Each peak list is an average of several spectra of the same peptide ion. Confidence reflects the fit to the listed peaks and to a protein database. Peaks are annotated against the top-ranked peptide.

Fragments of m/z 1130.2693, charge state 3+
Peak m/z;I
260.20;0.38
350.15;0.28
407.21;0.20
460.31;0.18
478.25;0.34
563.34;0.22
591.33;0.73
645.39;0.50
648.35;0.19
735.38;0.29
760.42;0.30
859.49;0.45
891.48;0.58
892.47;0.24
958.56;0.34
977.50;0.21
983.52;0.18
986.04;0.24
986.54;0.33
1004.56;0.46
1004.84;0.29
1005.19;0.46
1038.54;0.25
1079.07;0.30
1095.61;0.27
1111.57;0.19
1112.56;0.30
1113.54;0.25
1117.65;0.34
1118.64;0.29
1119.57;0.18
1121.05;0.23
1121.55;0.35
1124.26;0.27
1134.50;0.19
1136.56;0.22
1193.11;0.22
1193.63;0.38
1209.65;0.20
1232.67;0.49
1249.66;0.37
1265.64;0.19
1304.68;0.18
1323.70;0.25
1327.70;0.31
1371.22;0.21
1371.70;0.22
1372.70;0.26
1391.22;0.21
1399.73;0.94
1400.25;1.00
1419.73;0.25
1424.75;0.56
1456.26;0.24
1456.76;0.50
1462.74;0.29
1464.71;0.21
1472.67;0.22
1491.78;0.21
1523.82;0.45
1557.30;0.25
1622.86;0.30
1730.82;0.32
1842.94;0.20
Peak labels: y2 +IK (260.20), y4 +TV (460.31), y6 +NA (645.39), y7 +D (760.42), y8 +V (859.49), y9 +V (958.56), y10 +H (1095.61), y11 +N (1209.65), y12 +N (1323.70), y13 +T (1424.75), y14 +V (1523.82), y15 +V (1622.86), y17 +GY (1842.94), y18^2+ +K (986.04), y20^2+ +AD (1079.07), y21^2+ +D (1136.56), y22^2+ +I (1193.11), y23^2+ +I (1249.66), y25^2+ +GV (1327.70), y26^2+ +S (1371.22), y27^2+ +G (1399.73), y28^2+ +L (1456.26), y29^2+ +A (1491.78), y30^2+ +M (1557.30), y30^3+ (1038.54), b3 +KFM (407.21), b4 +A (478.25), b5 +L (591.33), b6 +G (648.35), b7 +S (735.38), b9 +GV (891.48), b10 +I (1004.56), b11 +I (1117.65), b12 +D (1232.67), b24^2+ (1265.64), b26^2+ +VD (1372.70), y18-NH3^2+ (977.50), y27-NH3^2+ (1391.22), b10-H2O (986.54), b28-NH3^2+ (1456.76), a5 (563.34), precursor-H2O^3+ (1124.26), int(FMA) (350.15), b9 M+1 (892.47), b11 M+1 (1118.64), y22^2+ M+1 (1193.63), y26^2+ M+1 (1371.70), y27^2+ M+1 (1400.25)
Call: KFMALGSGVIIDADKGYVVTNNHVVDNATVIK
Chance of being right: 99%
Modifications: none
Elemental formula: C151H246N40O46S
Matched intensity: 80%
Bonds covered: 24 of 31
Protein match: Periplasmic serine endoprotease DegP (degP, P0C0V0)
Position in protein: 109-140
Residues whose order the peaks leave open: K1-F2, G8-V9, A13-D14, G16-Y17, N27-A28, T29-V30, I31-K32

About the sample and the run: The sample comes from Escherichia coli. Fragmentation | HCD.